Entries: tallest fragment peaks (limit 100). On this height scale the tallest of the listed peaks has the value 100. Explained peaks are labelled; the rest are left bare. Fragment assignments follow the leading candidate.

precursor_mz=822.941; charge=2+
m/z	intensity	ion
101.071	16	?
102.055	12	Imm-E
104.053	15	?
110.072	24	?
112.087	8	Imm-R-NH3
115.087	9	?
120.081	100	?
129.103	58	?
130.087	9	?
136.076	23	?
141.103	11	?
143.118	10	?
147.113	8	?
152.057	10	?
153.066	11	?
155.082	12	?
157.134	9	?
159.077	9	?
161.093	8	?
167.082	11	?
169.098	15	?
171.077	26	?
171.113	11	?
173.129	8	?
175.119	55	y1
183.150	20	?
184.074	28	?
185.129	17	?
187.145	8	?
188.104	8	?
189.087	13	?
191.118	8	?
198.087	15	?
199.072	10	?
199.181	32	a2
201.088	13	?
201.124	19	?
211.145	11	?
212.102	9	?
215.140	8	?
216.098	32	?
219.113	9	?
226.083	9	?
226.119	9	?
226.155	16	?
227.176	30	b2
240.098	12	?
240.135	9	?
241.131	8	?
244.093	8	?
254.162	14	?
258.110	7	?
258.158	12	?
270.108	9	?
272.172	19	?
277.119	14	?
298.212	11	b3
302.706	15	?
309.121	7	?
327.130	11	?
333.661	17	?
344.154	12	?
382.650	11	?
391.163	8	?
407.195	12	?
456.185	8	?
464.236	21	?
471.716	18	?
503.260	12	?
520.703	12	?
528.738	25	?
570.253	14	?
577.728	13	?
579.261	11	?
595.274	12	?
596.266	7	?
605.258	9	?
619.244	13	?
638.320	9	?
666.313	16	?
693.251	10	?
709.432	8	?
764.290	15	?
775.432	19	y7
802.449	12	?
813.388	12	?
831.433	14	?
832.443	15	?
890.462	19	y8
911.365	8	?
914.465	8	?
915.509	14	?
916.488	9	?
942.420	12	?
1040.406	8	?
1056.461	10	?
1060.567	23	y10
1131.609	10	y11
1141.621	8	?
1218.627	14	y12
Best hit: LLAESAGLDATEVLSR
Confidence: strong
Other contenders: none found
Modifications: none | Molecular formula: C70H121N19O26 | Explained intensity: 16% | Cleavages seen: 8 of 15 | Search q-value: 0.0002 | Taxon: Neurospora crassa

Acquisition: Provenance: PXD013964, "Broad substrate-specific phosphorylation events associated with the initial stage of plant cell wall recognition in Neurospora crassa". Origin (species): Neurospora crassa. Protein cleavage by trypsin. Acquisition instrument: Q Exactive.